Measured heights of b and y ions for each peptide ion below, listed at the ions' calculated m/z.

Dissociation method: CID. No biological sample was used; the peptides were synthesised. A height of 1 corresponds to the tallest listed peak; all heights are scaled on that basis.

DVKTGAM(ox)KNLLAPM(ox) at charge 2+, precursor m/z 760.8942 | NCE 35
(263.106 0.46) (y2)
(334.143 0.15) (y3)
(343.198 0.02) (b3)
(360.173 0.01) (b7(2+))
(424.221 0.01) (b8(2+))
(444.245 0.02) (b4)
(447.227 0.01) (y4)
(475.246 0.01) (y8(2+))
(481.242 0.01) (b9(2+))
(501.267 0.01) (b5)
(539.275 0.01) (y10(2+))
(560.311 0.03) (y5)
(572.304 0.05) (b6)
(594.326 0.02) (b11(2+))
(629.845 0.35) (b12(2+))
(653.846 0.14) (y12(2+))
(674.354 0.03) (y6)
(678.371 0.09) (b13(2+))
(703.381 0.27) (y13(2+))
(719.339 0.05) (b7)
(802.449 0.04) (y7)
(847.434 0.04) (b8)
(949.485 0.04) (y8)
(961.477 0.02) (b9)
(1020.522 0.01) (y9)
(1074.561 0.06) (b10)
(1077.543 0.05) (y10)
(1178.591 0.10) (y11)
(1187.645 0.29) (b11)
(1258.682 1.00) (b12)
(1306.686 0.01) (y12)
(1355.735 0.01) (b13)

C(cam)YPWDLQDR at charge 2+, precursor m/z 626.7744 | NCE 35
(175.119 0.01) (y1)
(266.148 0.01) (y4(2+))
(290.146 0.01) (y2)
(324.101 0.21) (b2)
(418.204 0.02) (y3)
(421.154 0.02) (b3)
(465.227 0.35) (y7(2+))
(531.289 0.08) (y4)
(607.233 0.03) (b4)
(646.315 0.04) (y5)
(722.260 0.04) (b5)
(832.395 0.06) (y6)
(835.344 0.01) (b6)
(929.448 1.00) (y7)
(963.403 0.01) (b7)
(1078.430 0.01) (b8)
(1092.511 0.01) (y8)

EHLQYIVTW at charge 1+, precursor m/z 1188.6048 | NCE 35
(380.193 0.03) (b3)
(405.213 0.04) (y3)
(508.251 0.07) (b4)
(518.297 0.02) (y4)
(671.315 0.24) (b5)
(681.361 0.02) (y5)
(784.399 0.65) (b6)
(809.419 0.02) (y6)
(883.467 1.00) (b7)
(922.503 0.03) (y7)
(984.515 0.72) (b8)
(1059.562 0.01) (y8)

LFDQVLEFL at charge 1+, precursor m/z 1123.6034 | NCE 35
(376.187 0.01) (b3)
(408.213 0.01) (y3)
(504.245 0.05) (b4)
(521.297 0.03) (y4)
(603.314 0.13) (b5)
(620.365 0.09) (y5)
(716.398 0.14) (b6)
(748.424 0.03) (y6)
(845.440 0.45) (b7)
(863.451 0.07) (y7)
(992.509 1.00) (b8)
(1010.519 0.09) (y8)

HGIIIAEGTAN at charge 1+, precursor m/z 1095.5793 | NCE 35
(308.172 0.01) (b3)
(362.167 0.01) (y4)
(421.256 0.08) (b4)
(491.210 0.01) (y5)
(534.340 0.21) (b5)
(562.247 0.03) (y6)
(605.377 0.20) (b6)
(675.331 0.04) (y7)
(734.420 0.48) (b7)
(788.415 0.03) (y8)
(791.441 0.19) (b8)
(892.489 0.44) (b9)
(901.499 0.02) (y9)
(958.520 0.04) (y10)
(963.526 1.00) (b10)

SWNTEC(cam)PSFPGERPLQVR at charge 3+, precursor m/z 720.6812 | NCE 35
(274.119 0.15) (b2)
(274.187 0.15) (y2)
(388.162 0.03) (b3)
(402.246 0.01) (y3)
(449.267 0.01) (y7(2+))
(477.778 0.01) (y8(2+))
(489.209 0.06) (b4)
(515.330 0.01) (y4)
(526.304 0.29) (y9(2+))
(599.838 0.19) (y10(2+))
(612.383 0.01) (y5)
(618.252 0.15) (b5)
(643.354 0.01) (y11(2+))
(691.881 0.79) (y12(2+))
(768.484 0.01) (y6)
(771.896 1.00) (y13(2+))
(774.830 0.01) (b13(2+))
(778.282 0.06) (b6)
(823.357 0.01) (b14(2+))
(836.417 0.35) (y14(2+))
(875.335 0.01) (b7)
(886.941 0.30) (y15(2+))
(897.526 0.01) (y7)
(943.928 0.91) (b16(2+))
(943.963 0.91) (y16(2+))
(954.548 0.01) (y8)
(962.367 0.01) (b8)
(993.462 0.01) (b17(2+))
(1051.601 0.01) (y9)
(1109.436 0.05) (b9)
(1198.669 0.01) (y10)
(1206.488 0.01) (b10)
(1285.701 0.01) (y11)
(1392.552 0.01) (b12)